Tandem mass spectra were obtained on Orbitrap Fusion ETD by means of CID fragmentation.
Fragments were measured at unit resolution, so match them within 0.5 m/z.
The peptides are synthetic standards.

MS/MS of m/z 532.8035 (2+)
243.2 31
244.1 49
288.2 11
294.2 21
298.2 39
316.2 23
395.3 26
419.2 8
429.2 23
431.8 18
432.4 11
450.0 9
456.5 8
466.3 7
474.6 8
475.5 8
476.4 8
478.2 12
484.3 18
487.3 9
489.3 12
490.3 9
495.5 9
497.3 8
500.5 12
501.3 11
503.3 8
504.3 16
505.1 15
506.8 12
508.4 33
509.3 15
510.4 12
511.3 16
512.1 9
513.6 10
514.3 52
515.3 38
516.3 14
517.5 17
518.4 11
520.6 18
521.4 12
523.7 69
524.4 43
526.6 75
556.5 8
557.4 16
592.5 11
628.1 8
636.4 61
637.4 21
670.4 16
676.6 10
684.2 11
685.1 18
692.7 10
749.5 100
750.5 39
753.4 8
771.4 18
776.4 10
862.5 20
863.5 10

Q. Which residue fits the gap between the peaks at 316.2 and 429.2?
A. The gap equals 113.0 and corresponds to leucine or isoleucine (L/I), which has a residue mass of 113.1.

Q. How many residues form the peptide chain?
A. 9 amino acid residues.

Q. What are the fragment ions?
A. 294.2: y2 +FK; 395.3: y3 +T; 508.4: y4 +L; 636.4: y5 +Q; 749.5: y6 +L; 862.5: y7 +I; 431.8: y7^2+; 475.5: y8^2+ +S; 316.2: b3 +DSI; 429.2: b4 +L; 557.4: b5 +Q; 670.4: b6 +L; 771.4: b7 +T; 466.3: y8-H2O^2+; 298.2: b3-H2O; 288.2: a3; 523.7: parent-H2O^2+; 509.3: y4 isotope; 637.4: y5 isotope; 750.5: y6 isotope; 863.5: y7 isotope

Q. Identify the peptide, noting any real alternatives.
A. DSILQLTFK (0.99)

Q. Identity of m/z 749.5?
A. The identity of the m/z 749.5 peak is y6: the last 6 residues (LQLTFK), charge 1+.